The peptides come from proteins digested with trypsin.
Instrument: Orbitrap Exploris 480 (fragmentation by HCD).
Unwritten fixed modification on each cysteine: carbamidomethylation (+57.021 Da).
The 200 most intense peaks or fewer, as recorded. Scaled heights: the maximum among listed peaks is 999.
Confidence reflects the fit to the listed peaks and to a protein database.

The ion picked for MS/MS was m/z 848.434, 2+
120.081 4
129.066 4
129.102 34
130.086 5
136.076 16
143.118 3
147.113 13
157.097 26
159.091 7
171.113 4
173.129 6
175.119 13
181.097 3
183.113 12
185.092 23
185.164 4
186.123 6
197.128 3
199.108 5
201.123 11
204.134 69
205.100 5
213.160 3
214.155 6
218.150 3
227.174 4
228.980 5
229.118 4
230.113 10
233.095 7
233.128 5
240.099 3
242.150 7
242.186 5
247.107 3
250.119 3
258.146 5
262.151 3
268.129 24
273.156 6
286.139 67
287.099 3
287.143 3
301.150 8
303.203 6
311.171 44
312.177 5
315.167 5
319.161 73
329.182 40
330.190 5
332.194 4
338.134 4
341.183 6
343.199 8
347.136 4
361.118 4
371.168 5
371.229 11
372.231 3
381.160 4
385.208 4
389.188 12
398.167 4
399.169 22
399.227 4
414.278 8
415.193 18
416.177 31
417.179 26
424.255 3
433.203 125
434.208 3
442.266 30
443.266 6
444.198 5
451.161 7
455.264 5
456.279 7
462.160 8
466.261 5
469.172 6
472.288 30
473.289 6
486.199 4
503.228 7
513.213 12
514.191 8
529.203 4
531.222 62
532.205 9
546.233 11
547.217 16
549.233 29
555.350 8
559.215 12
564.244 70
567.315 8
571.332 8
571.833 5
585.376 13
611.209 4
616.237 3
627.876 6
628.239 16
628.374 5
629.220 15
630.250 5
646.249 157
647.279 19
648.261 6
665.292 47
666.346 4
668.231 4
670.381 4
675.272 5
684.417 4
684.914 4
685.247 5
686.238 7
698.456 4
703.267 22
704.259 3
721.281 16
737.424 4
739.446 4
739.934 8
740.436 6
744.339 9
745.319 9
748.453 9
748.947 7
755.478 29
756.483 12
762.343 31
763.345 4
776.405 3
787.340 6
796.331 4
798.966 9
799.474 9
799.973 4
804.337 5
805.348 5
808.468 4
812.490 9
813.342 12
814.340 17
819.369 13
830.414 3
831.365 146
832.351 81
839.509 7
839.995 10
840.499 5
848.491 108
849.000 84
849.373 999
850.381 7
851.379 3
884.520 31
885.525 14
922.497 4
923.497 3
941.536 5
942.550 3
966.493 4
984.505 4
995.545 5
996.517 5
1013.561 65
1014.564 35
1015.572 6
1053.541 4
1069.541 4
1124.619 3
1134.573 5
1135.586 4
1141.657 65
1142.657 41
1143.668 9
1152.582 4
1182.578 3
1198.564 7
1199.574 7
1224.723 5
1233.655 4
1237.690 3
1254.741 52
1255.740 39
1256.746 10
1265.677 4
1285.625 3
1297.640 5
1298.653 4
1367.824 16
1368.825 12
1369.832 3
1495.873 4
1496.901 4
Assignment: LGDIVEM[+15.9949]NAGITYVGK (prob. 90%)
PTMs: oxidation on M7; Explained intensity: 8%; Backbone bonds with an ion: 13 of 15; Neutral mass: 1694.853 Da; Residues the ladder does not order: L1-G2, G10-I11
Labelled peaks: 129.102 y1-H2O, 130.086 y1-NH3, 136.076 imm Y, 143.118 a2, 147.113 y1, 171.113 b2, 186.123 y2-H2O, 204.134 y2, 258.146 a3, 268.129 b3-H2O, 286.139 b3, 287.143 b3 isotope, 303.203 y3, 371.229 a4, 372.231 a4 isotope, 399.227 b4, 466.261 y4, 567.315 y5, 737.424 y7, 808.468 y8, 922.497 y9, 923.497 y9 isotope, 1069.541 y10, 1134.573 y11-CH4SO, 1198.564 y11, 1199.574 y11 isotope, 1297.640 y12, 1298.653 y12 isotope
Likely co-fragmented peptide: VTQILKEEGILPLSR [z=2] - 175.119 y1, 201.123 b2, 262.151 y2, 329.182 b3, 442.266 b4, 472.288 y4, 555.350 b5, 698.456 y6, 755.478 y7, 812.490 b7, 884.520 y8, 1013.561 y9, 1141.657 y10, 1224.723 b11, 1254.741 y11, 1367.824 y12, 1495.873 y13